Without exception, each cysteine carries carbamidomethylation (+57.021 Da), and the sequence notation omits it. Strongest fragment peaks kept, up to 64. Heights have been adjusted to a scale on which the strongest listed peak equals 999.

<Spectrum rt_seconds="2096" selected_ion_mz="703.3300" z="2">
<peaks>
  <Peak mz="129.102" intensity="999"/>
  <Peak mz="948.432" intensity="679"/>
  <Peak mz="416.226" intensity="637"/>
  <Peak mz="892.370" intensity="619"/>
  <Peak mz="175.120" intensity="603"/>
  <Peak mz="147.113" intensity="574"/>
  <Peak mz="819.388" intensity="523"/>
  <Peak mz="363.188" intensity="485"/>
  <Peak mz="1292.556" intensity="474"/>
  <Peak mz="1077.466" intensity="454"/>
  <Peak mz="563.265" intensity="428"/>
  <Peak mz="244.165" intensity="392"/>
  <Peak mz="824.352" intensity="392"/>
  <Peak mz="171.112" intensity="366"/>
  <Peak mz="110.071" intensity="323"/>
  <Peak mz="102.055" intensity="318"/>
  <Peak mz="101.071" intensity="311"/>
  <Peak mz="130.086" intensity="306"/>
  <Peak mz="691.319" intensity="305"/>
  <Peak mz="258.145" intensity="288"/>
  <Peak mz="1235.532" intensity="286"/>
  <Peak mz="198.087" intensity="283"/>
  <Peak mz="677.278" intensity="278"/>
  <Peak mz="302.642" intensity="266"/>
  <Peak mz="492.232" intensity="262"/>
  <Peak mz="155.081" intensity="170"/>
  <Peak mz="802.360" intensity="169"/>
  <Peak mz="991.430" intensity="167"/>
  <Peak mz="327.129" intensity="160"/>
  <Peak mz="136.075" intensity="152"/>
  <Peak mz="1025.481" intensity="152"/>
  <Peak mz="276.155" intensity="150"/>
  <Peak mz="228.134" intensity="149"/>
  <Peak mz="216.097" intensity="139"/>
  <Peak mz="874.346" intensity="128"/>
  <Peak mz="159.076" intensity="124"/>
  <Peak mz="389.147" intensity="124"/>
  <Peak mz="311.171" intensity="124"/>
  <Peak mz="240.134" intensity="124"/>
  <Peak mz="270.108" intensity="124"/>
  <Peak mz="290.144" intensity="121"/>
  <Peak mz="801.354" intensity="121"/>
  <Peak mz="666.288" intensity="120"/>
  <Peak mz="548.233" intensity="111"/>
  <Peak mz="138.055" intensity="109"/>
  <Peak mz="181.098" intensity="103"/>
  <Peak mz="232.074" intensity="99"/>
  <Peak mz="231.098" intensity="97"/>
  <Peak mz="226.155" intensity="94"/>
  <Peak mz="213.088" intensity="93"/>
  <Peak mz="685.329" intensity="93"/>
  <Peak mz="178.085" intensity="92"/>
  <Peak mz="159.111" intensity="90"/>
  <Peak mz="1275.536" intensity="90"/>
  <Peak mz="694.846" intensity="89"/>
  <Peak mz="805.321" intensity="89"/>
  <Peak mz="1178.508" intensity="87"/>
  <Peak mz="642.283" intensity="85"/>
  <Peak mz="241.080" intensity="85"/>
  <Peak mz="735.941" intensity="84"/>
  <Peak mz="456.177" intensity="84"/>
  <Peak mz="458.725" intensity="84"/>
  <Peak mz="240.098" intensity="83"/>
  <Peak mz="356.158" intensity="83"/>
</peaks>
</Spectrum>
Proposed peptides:
1. IGGTEEQQAESEK - secure, 99%
Mods: none; Calculated monoisotopic mass: 1404.6369 Da; Matched intensity: 56%; Backbone bonds with an ion: 12 of 12; Neutral mass: 1404.645 Da
What each peak is: immonium Q at 101.071, immonium E at 102.055, y1-H2O+ at 129.102, y1-NH3+ at 130.086, y1+ at 147.113, internal GT at 159.076, b2+ at 171.112, internal GGT-H2O at 198.087, internal TE-H2O at 213.088, internal GGT at 216.097, b3+ at 228.134, internal TE at 231.098, y2-H2O+ at 258.145, y2+ at 276.155, b4-H2O+ at 311.171, y3+ at 363.188, y4+ at 492.232, y5+ at 563.265, y6+ at 691.319, y7-NH3+ at 802.360, y7+ at 819.388, y8+ at 948.432, y9+ at 1077.466, y10+ at 1178.508, y11+ at 1235.532, y12-NH3+ at 1275.536, y12+ at 1292.556

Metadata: Taxonomy: Homo sapiens. The sample: strain: OVISE; material: cultured cells; genotype: ARID1A mutant with tet-inducible wild-type ARID1A; treatment: doxycycline (ARID1A induction); dose: 1 µg/ml; time: 96 h; medium: RPMI 1640 with 10% fetal calf serum. Peptides were fragmented with HCD.